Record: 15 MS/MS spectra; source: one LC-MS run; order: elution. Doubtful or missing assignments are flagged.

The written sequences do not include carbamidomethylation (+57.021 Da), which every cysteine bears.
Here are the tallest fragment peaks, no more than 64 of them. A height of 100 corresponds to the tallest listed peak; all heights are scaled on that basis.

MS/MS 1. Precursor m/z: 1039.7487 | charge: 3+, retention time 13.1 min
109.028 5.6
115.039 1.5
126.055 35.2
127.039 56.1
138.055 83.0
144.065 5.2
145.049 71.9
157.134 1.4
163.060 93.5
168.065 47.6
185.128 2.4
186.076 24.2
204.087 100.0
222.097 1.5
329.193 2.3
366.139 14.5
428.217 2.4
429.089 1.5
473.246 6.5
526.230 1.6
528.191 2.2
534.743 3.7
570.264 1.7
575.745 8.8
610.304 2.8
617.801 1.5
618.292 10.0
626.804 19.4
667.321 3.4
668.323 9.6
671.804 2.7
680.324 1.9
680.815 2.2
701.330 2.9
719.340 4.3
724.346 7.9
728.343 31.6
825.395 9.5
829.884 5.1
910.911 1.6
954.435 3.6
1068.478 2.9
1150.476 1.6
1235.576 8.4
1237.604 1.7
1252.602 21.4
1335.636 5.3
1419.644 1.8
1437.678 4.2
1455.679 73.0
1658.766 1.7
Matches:
1. IAN(HexNAc2Hex9)ETGGHGSGPR	0.90
Molecular formula: C120H197N21O74
Matched intensity: 59%
Bond coverage: 9 of 12
Marked peaks: 138.06 is oxonium HexNAc fragment, 144.07 is oxonium HexNAc fragment, 157.13 is a2+, 168.07 is oxonium HexNAc-2H2O, 185.13 is b2+, 186.08 is oxonium HexNAc-H2O, 204.09 is oxonium HexNAc, 329.19 is y3+, 366.14 is oxonium HexHexNAc, 428.22 is b4+, 473.25 is y5+, 526.23 is y11-NH3++, 528.19 is oxonium Hex2HexNAc, 534.74 is y11++, 570.26 is y12++, 610.30 is y6+, 626.80 is Y0++, 667.32 is y7+, 724.35 is y8+, 728.34 is Y1++, 825.40 is y9+, 829.88 is Y2++, 910.91 is Y3++, 954.44 is y10+, 1068.48 is y11+, 1252.60 is Y0+, 1455.68 is Y1+, 1658.77 is Y2+

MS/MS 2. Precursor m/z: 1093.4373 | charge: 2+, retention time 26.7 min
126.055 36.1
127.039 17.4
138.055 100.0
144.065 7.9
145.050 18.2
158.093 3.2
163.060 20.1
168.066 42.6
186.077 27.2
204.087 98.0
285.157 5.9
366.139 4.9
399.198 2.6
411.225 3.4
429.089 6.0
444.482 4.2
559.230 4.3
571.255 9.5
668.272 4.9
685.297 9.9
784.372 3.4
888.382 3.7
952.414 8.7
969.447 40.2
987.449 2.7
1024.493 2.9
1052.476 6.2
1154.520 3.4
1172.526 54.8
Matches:
1. NAVN(HexNAc2Hex5)CTYK	0.90
Molecular formula: C86H140N14O49S
Matched intensity: 77%
Bond coverage: 4 of 7
Marked peaks: 138.06 is oxonium HexNAc fragment, 144.07 is oxonium HexNAc fragment, 158.09 is a2+, 168.07 is oxonium HexNAc-2H2O, 186.08 is oxonium HexNAc-H2O, 204.09 is oxonium HexNAc, 285.16 is b3+, 366.14 is oxonium HexHexNAc, 399.20 is b4+, 411.23 is y3+, 559.23 is b5+, 571.26 is y4+, 668.27 is y5-NH3+, 685.30 is y5+, 784.37 is y6+, 969.45 is Y0+, 1172.53 is Y1+

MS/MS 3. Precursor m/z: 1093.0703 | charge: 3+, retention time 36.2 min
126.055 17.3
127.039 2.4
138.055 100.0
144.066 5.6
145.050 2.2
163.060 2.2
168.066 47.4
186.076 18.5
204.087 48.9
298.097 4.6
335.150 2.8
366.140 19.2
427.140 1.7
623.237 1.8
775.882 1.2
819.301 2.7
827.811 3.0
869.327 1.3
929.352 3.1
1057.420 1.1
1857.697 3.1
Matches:
1. CHEGN(HexNAc4Hex5)GTFECGACR	0.90
Molecular formula: C125H197N27O69S3
Matched intensity: 90%
Bond coverage: 5 of 13
Marked peaks: 138.06 is oxonium HexNAc fragment, 144.07 is oxonium HexNAc fragment, 168.07 is oxonium HexNAc-2H2O, 186.08 is oxonium HexNAc-H2O, 204.09 is oxonium HexNAc, 298.10 is b2+, 335.15 is y2+, 366.14 is oxonium HexHexNAc, 427.14 is b3+, 623.24 is y5+, 827.81 is Y0++, 929.35 is Y1++, 1057.42 is y9+, 1857.70 is Y1+

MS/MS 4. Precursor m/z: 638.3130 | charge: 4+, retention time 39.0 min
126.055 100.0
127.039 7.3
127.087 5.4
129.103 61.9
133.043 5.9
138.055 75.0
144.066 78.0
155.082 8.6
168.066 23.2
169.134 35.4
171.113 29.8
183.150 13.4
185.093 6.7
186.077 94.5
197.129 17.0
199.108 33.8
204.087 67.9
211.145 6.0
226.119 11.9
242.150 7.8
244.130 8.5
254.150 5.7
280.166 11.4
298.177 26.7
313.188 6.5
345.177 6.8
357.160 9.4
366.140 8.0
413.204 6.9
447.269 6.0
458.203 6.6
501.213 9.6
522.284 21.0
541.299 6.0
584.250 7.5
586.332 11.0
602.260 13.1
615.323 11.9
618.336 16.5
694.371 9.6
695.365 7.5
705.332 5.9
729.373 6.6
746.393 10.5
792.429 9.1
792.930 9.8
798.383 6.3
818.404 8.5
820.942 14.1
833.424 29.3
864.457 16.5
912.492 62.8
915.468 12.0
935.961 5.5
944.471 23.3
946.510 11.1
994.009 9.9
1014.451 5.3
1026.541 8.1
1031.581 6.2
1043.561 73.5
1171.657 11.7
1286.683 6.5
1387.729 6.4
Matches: no peptide assigned

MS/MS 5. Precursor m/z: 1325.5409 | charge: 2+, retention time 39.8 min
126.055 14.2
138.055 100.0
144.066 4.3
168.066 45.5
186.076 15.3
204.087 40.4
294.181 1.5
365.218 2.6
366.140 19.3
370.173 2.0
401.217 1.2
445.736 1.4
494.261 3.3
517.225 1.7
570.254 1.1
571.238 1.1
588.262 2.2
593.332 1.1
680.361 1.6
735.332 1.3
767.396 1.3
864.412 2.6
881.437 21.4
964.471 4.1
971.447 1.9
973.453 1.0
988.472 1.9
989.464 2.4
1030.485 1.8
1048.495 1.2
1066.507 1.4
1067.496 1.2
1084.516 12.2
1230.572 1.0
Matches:
1. N(HexNAc4Hex5Fuc1)SSVEAFK	0.90
Molecular formula: C106H172N14O63
Matched intensity: 89%
Bond coverage: 7 of 7
Marked peaks: 138.06 is oxonium HexNAc fragment, 144.07 is oxonium HexNAc fragment, 168.07 is oxonium HexNAc-2H2O, 186.08 is oxonium HexNAc-H2O, 204.09 is oxonium HexNAc, 294.18 is y2+, 365.22 is y3+, 366.14 is oxonium HexHexNAc, 370.17 is b4-H2O+, 494.26 is y4+, 517.23 is b5+, 570.25 is b6-H2O+, 571.24 is b6-NH3+, 588.26 is b6+, 593.33 is y5+, 680.36 is y6+, 735.33 is b7+, 767.40 is y7+, 881.44 is Y0+, 1084.52 is Y1+, 1230.57 is Y1+Fuc+

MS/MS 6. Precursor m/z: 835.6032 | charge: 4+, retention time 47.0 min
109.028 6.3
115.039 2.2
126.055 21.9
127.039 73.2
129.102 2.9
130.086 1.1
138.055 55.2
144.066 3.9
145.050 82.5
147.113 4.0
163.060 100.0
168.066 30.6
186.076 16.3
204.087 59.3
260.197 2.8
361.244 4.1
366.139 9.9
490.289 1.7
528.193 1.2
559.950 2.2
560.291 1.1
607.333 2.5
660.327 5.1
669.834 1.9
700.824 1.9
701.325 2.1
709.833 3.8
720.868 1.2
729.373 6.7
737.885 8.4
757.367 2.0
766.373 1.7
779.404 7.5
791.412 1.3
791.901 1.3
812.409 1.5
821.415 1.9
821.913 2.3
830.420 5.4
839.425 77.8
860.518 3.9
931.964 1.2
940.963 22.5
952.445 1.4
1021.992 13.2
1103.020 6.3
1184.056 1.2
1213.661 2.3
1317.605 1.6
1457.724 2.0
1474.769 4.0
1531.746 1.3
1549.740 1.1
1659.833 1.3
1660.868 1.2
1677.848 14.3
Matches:
1. FN(HexNAc2Hex9)HTDRTLETLK	0.90
Molecular formula: C134H219N21O76
Matched intensity: 50%
Bond coverage: 6 of 11
Marked peaks: 129.10 is y1-H2O+, 130.09 is y1-NH3+, 138.06 is oxonium HexNAc fragment, 144.07 is oxonium HexNAc fragment, 147.11 is y1+, 168.07 is oxonium HexNAc-2H2O, 186.08 is oxonium HexNAc-H2O, 204.09 is oxonium HexNAc, 260.20 is y2+, 361.24 is y3+, 366.14 is oxonium HexHexNAc, 490.29 is y4+, 528.19 is oxonium Hex2HexNAc, 559.95 is Y1+++, 607.33 is y10++, 737.89 is Y0++, 839.43 is Y1++, 860.52 is y7+, 940.96 is Y2++, 1021.99 is Y3++, 1103.02 is Y4++, 1184.06 is Y5++, 1213.66 is y10+, 1474.77 is Y0+, 1677.85 is Y1+

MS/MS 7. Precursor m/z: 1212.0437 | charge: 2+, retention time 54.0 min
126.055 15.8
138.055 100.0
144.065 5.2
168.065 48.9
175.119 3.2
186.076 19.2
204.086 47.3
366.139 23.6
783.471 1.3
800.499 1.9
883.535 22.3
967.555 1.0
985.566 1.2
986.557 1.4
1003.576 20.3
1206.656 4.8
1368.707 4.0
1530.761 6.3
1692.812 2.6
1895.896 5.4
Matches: no peptide assigned

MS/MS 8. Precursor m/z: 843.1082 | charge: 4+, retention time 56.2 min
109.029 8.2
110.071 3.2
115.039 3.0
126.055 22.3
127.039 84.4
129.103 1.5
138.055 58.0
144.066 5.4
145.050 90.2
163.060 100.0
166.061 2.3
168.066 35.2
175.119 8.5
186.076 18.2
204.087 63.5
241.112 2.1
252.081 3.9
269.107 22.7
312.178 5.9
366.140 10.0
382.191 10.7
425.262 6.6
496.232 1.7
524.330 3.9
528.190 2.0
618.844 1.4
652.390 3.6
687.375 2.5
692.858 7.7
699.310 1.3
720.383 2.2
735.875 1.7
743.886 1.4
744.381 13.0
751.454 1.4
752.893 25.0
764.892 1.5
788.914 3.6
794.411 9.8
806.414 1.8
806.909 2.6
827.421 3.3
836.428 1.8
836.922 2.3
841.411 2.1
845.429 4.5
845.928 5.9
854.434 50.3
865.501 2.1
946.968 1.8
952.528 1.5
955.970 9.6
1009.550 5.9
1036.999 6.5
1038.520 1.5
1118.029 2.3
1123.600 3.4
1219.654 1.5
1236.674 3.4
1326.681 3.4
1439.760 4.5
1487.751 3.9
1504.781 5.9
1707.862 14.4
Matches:
1. MHLN(HexNAc2Hex9)GSNVQVLHR	0.90
Molecular formula: C133H221N25O73S
Matched intensity: 50%
Bond coverage: 12 of 12
Marked peaks: 110.07 is imm. H, 138.06 is oxonium HexNAc fragment, 144.07 is oxonium HexNAc fragment, 168.07 is oxonium HexNAc-2H2O, 175.12 is y1+, 186.08 is oxonium HexNAc-H2O, 204.09 is oxonium HexNAc, 241.11 is a2+, 269.11 is b2+, 312.18 is y2+, 366.14 is oxonium HexHexNAc, 382.19 is b3+, 425.26 is y3+, 496.23 is b4+, 524.33 is y4+, 528.19 is oxonium Hex2HexNAc, 618.84 is y11++, 652.39 is y5+, 687.38 is y12++, 751.45 is y6+, 752.89 is Y0++, 854.43 is Y1++, 865.50 is y7+, 952.53 is y8+, 955.97 is Y2++, 1009.55 is y9+, 1037.00 is Y3++, 1118.03 is Y4++, 1123.60 is y10+, 1219.65 is y11-NH3+, 1236.67 is y11+, 1504.78 is Y0+, 1707.86 is Y1+

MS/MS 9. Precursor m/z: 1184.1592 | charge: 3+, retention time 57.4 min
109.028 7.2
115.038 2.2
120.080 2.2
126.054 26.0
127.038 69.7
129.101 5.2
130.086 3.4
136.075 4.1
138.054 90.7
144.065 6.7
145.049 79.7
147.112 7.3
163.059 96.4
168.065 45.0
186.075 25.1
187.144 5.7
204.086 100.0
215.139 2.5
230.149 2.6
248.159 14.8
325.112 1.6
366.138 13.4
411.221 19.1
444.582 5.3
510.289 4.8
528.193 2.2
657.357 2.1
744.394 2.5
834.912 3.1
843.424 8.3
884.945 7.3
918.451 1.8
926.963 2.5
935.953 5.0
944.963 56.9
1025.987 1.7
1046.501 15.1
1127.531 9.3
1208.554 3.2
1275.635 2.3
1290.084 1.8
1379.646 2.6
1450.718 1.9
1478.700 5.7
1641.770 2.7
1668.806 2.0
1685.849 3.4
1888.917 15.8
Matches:
1. TIEQERN(HexNAc2Hex9)ASFVYTK	0.90
Molecular formula: C144H232N22O80
Matched intensity: 59%
Bond coverage: 7 of 13
Marked peaks: 120.08 is imm. F, 129.10 is y1-H2O+, 130.09 is y1-NH3+, 136.08 is imm. Y, 138.05 is oxonium HexNAc fragment, 144.07 is oxonium HexNAc fragment, 147.11 is y1+, 168.07 is oxonium HexNAc-2H2O, 186.08 is oxonium HexNAc-H2O, 187.14 is a2+, 204.09 is oxonium HexNAc, 215.14 is b2+, 230.15 is y2-H2O+, 248.16 is y2+, 366.14 is oxonium HexHexNAc, 411.22 is y3+, 510.29 is y4+, 528.19 is oxonium Hex2HexNAc, 657.36 is y5+, 744.39 is y6+, 843.42 is Y0++, 944.96 is Y1++, 1046.50 is Y2++, 1127.53 is Y3++, 1208.55 is Y4++, 1275.64 is b11+, 1685.85 is Y0+, 1888.92 is Y1+

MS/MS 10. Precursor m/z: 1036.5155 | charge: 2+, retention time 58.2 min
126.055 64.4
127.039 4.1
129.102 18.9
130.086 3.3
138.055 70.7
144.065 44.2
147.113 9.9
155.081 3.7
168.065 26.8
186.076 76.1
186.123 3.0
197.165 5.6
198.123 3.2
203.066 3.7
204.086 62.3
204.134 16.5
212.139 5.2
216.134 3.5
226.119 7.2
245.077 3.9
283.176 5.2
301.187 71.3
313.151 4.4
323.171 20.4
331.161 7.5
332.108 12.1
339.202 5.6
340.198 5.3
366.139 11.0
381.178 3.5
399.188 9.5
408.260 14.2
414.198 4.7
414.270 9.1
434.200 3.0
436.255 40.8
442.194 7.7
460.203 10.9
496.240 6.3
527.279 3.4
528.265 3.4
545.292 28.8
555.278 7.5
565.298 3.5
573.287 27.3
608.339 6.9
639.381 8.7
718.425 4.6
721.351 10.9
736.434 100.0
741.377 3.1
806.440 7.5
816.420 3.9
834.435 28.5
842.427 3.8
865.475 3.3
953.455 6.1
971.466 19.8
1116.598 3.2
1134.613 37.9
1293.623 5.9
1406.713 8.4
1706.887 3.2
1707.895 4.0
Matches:
1. KSDEIPATEPPQLPGK, carrying O-linked sugar of composition HexNAc1Hex1 (+365.132 Da) at an undetermined site	0.90
Marked peaks: 129.10 is y1-H2O+, 130.09 is y1-NH3+, 138.06 is oxonium HexNAc fragment, 144.07 is oxonium HexNAc fragment, 147.11 is y1+, 155.08 is int. PG, 168.07 is oxonium HexNAc-2H2O, 186.08 is oxonium HexNAc-H2O, 186.12 is y2-H2O+, 198.12 is b2-H2O+, 203.07 is int. SD, 204.09 is oxonium HexNAc, 204.13 is y2+, 216.13 is b2+, 226.12 is int. PQ, 245.08 is int. DE, 283.18 is y3-H2O+, 301.19 is y3+, 313.15 is b3-H2O+, 323.17 is int. PPQ, 331.16 is b3+, 332.11 is int. SDE, 339.20 is int. PQL, 366.14 is oxonium HexHexNAc, 399.19 is int. PATE, 414.27 is y4+, 436.26 is int. PPQL, 442.19 is b4-H2O+, 460.20 is b4+, 496.24 is int. PATEP, 545.29 is a5+, 555.28 is b5-H2O+, 573.29 is b5+, 639.38 is y6+, 736.43 is y7+, 741.38 is b7+, 842.43 is b8+, 865.48 is y8+, 953.46 is b9-H2O+, 971.47 is b9+, 1116.60 is y11-H2O+, 1134.61 is y11+, 1293.62 is b12+, 1406.71 is b13+, 1706.89 is Y0+, 1707.90 is Y0+ M+1

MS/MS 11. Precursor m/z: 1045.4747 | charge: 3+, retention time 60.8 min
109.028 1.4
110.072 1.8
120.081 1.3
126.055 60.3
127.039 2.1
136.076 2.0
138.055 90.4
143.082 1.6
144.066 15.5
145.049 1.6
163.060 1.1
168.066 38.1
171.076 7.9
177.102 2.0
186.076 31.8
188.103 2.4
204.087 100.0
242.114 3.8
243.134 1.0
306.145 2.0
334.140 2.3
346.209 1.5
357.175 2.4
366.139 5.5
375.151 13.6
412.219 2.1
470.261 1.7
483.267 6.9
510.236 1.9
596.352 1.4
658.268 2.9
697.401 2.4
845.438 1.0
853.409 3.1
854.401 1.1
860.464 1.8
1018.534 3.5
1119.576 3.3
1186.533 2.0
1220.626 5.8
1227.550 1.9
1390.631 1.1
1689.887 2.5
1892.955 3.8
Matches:
1. LENITTGTYTIHAQK carrying about 1445 Da of N-glycan of unsettled composition	0.90
Marked peaks: 110.07 is imm. H, 136.08 is imm. Y, 138.06 is oxonium HexNAc fragment, 144.07 is oxonium HexNAc fragment, 168.07 is oxonium HexNAc-2H2O, 186.08 is oxonium HexNAc-H2O, 204.09 is oxonium HexNAc, 243.13 is b2+, 346.21 is y3+, 357.18 is b3+, 366.14 is oxonium HexHexNAc, 470.26 is b4+, 483.27 is y4+, 596.35 is y5+, 697.40 is y6+, 845.44 is Y0++, 860.46 is y7+, 1018.53 is y9+, 1119.58 is y10+, 1220.63 is y11+, 1689.89 is Y0+, 1892.96 is Y1+

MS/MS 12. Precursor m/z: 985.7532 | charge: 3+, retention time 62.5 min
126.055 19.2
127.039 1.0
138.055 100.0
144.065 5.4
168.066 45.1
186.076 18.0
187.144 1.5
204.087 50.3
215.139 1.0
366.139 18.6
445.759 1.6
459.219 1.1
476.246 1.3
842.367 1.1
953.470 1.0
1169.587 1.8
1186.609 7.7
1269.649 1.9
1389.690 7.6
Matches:
1. TLLGYYNQSK, glycosylated (about 1769 Da of glycan, composition uncertain)	0.90
Marked peaks: 138.06 is oxonium HexNAc fragment, 144.07 is oxonium HexNAc fragment, 168.07 is oxonium HexNAc-2H2O, 186.08 is oxonium HexNAc-H2O, 187.14 is a2+, 204.09 is oxonium HexNAc, 215.14 is b2+, 366.14 is oxonium HexHexNAc, 459.22 is y4-NH3+, 476.25 is y4+, 842.37 is y7-NH3+, 953.47 is b8+, 1186.61 is Y0+, 1389.69 is Y1+

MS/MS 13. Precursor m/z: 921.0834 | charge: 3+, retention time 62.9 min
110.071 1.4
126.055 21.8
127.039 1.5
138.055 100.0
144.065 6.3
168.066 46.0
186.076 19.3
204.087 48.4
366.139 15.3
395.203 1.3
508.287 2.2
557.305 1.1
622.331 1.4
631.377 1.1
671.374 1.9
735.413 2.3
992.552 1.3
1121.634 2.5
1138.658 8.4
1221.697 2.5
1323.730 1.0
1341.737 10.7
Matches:
1. GVTHLN(HexNAc4Hex5)ISGLK	0.90
Molecular formula: C112H189N19O60
Matched intensity: 90%
Bond coverage: 5 of 10
Marked peaks: 110.07 is imm. H, 138.06 is oxonium HexNAc fragment, 144.07 is oxonium HexNAc fragment, 168.07 is oxonium HexNAc-2H2O, 186.08 is oxonium HexNAc-H2O, 204.09 is oxonium HexNAc, 366.14 is oxonium HexHexNAc, 395.20 is b4+, 508.29 is b5+, 622.33 is b6+, 631.38 is y6+, 671.37 is Y1++, 735.41 is b7+, 992.55 is b10+, 1138.66 is Y0+, 1341.74 is Y1+

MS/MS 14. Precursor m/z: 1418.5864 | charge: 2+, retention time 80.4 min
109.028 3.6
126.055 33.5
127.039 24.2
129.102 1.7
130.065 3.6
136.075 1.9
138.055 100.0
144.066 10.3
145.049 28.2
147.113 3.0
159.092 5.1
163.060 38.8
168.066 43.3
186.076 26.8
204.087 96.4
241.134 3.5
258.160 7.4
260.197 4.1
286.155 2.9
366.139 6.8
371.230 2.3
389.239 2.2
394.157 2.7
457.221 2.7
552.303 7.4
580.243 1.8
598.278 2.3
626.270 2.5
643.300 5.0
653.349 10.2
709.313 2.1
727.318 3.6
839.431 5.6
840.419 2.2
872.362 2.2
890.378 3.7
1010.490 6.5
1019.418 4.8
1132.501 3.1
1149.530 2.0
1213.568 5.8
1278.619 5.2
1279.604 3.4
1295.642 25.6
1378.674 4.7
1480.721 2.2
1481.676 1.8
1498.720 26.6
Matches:
1. WVGN(HexNAc2Hex7)WTYELK	0.90
Molecular formula: C121H182N16O61
Matched intensity: 71%
Bond coverage: 7 of 9
Marked peaks: 129.10 is y1-H2O+, 136.08 is imm. Y, 138.06 is oxonium HexNAc fragment, 144.07 is oxonium HexNAc fragment, 147.11 is y1+, 159.09 is imm. W, 168.07 is oxonium HexNAc-2H2O, 186.08 is oxonium HexNAc-H2O, 204.09 is oxonium HexNAc, 258.16 is a2+, 260.20 is y2+, 286.16 is b2+, 366.14 is oxonium HexHexNAc, 371.23 is y3-H2O+, 389.24 is y3+, 457.22 is b4+, 552.30 is y4+, 580.24 is int. WTYE, 626.27 is b5-NH3+, 643.30 is b5+, 653.35 is y5+, 727.32 is b6-NH3+, 839.43 is y6+, 890.38 is b7-NH3+, 1010.49 is y8+, 1019.42 is b8-NH3+, 1132.50 is b9-NH3+, 1149.53 is b9+, 1295.64 is Y0+, 1498.72 is Y1+

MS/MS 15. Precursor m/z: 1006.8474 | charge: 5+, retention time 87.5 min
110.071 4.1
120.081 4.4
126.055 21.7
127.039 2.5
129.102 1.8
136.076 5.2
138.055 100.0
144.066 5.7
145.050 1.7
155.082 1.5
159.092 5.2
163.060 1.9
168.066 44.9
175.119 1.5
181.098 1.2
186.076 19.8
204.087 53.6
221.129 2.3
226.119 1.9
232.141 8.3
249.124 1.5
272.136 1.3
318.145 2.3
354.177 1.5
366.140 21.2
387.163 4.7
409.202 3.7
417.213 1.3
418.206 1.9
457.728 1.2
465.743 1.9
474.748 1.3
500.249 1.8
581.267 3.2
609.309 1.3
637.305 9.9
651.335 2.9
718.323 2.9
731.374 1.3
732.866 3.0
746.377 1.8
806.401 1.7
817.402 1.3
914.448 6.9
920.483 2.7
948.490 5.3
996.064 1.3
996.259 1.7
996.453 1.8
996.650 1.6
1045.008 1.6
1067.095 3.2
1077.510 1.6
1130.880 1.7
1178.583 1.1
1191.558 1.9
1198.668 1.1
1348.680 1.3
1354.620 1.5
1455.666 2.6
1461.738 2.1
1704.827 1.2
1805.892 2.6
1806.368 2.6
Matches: unidentified

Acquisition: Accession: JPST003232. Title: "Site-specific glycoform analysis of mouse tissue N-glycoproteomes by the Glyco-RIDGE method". The material is from Mus musculus. Experimental condition: material: liver. Protein cleavage by trypsin. Recorded on LTQ Orbitrap Velos.